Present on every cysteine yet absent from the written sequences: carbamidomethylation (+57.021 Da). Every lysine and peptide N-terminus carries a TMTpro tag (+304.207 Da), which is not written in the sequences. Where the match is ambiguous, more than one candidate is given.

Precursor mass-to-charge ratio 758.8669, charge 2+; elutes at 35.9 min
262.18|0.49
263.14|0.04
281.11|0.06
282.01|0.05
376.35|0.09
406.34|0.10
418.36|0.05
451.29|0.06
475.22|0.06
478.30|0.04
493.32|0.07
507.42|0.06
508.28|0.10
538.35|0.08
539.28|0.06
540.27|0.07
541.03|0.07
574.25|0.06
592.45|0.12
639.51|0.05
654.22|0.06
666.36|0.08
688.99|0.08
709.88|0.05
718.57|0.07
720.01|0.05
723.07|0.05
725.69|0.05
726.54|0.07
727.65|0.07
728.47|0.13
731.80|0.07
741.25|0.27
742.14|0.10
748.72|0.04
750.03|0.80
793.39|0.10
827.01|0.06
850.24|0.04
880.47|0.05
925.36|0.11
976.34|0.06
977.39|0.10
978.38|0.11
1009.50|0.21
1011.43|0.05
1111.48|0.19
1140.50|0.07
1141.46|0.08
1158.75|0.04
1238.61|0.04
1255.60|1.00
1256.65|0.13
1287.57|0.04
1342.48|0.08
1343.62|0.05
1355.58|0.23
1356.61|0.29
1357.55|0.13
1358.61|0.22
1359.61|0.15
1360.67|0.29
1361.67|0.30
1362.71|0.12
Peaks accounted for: {"y2 +SR": 262.18, "y4 +MD": 508.28, "y8": 925.36, "y10 +SV": 1111.48, "b1 +T": 406.34, "b2 +S": 493.32, "b3 +V": 592.45, "b5 +SN": 793.39, "b6 +S": 880.47, "b7 +E": 1009.50, "b8 +M": 1140.50, "b9 +D": 1255.60, "b2-H2O": 475.22, "b9-NH3": 1238.61, "precursor-H2O++": 750.03, "b9 M+1": 1256.65}
Rank 1: TSVSNSEMDSR, probability 99%
Monoisotopic mass: 1515.7160 Da; Matched intensity: 45%; Cleavages seen: 8 of 10; Species: Rattus norvegicus; Observed mass: 1515.719 Da

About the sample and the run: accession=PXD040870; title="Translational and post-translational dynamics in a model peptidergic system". Species of origin: Rattus norvegicus. Experimental condition: strain: Sprague Dawley; material: supraoptic nucleus (neuronal cell bodies); group: treatments mixed within TMT plex: control and 48 h water deprivation; fraction: 12. Protein digestion was performed with trypsin. How were the spectra acquired? On Orbitrap Fusion Lumos, using CID. MS2 resolution: low (0.5 m/z tolerance).